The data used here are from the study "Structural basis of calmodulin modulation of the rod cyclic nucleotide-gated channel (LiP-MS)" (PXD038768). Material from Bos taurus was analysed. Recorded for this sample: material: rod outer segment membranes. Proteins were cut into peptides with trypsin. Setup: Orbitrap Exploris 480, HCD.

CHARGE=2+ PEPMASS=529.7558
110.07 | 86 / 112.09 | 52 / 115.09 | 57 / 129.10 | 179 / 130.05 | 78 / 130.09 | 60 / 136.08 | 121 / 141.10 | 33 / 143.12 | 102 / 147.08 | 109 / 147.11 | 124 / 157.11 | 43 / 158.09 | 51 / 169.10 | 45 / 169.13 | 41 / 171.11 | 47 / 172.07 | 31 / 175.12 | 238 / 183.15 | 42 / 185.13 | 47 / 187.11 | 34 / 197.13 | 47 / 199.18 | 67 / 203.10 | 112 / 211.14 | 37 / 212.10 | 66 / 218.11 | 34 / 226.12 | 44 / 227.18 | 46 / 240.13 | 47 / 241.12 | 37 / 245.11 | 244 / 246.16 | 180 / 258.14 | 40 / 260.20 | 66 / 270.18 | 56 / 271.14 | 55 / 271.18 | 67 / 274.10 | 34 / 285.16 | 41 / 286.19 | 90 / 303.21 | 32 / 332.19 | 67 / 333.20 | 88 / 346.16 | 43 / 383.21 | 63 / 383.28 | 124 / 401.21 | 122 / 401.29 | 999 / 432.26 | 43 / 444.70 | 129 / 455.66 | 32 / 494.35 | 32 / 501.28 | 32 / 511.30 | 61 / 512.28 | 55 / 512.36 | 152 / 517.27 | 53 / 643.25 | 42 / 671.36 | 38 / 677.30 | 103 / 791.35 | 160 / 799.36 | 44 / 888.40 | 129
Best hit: VAPNC[Carbamidomethyl]GVDAR, very high
PTMs: carbamidomethylation on C5
Calculated mass: 1057.4975 Da
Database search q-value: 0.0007
Protein: Protein kinase C epsilon type (PRKCE, F1MDC9)
Organism: Bos taurus
Order taken from the database: V1-A2, G6-D8
Marked peaks: 112.09 immonium R-NH3 | 143.12 a2+ | 157.11 y1-H2O+ | 158.09 y1-NH3+ | 171.11 b2+ | 175.12 y1+ | 246.16 y2+ | 444.70 y8++ | 517.27 y5+ | 643.25 PNC[Carbamidomethyl]GVD internal | 677.30 y6+ | 791.35 y7+ | 888.40 y8+